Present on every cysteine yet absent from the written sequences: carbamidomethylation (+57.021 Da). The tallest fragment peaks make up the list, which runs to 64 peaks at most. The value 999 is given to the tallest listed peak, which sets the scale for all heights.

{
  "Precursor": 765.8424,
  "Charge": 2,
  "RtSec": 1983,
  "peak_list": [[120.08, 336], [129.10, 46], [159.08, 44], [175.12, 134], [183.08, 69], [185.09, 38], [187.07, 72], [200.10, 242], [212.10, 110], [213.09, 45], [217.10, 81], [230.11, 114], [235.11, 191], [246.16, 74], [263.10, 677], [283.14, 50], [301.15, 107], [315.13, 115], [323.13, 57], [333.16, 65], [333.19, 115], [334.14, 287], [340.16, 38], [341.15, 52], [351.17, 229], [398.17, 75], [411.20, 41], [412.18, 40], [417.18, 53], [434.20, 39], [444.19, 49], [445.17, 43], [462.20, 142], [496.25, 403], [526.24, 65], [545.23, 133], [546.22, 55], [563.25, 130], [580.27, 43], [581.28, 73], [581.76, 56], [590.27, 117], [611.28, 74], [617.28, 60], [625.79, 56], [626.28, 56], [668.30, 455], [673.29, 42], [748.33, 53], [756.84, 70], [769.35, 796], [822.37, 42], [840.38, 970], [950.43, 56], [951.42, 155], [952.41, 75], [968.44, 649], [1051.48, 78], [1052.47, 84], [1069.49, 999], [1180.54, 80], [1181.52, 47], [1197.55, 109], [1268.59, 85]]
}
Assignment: FDAQTQATGDYSAR
How sure: firm, 99%
Lower-ranked matches: none
Modifications: none
Explained intensity: 86%
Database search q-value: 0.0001
Observed mass: 1529.670 Da
Order not shown by the fragments: F1-D2
Fragment matches:
175.12,y1
246.16,y2
333.19,y3
496.25,y4
611.28,y5
668.30,y6
769.35,y7
840.38,y8
968.44,y9
1069.49,y10
1197.55,y11
1268.59,y12
263.10,b2
334.14,b3
462.20,b4
563.25,b5
822.37,y8-H2O
412.18,y8-NH3^2
950.43,y9-H2O
951.42,y9-NH3
1051.48,y10-H2O
1052.47,y10-NH3
526.24,y10-H2O^2
590.27,y11-H2O^2
625.79,y12-H2O^2
626.28,y12-NH3^2
444.19,b4-H2O
445.17,b4-NH3
545.23,b5-H2O
546.22,b5-NH3
673.29,b6-H2O
235.11,a2
434.20,a4
756.84,p-H2O^2
159.08,internal TG
187.07,internal DA
200.10,internal AQ
212.10,internal QT-H2O
230.11,internal QT
283.14,internal AQT-H2O
301.15,internal AQT
315.13,internal DAQ
120.08,imm(F)

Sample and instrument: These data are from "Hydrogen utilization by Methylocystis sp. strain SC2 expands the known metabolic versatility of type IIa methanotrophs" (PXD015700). The sample analysed here came from Methylocystis hydrogenophila. Experimental condition: strain: SC2; material: cells. The digesting enzyme was trypsin. The experiment used Q Exactive as its mass spectrometer.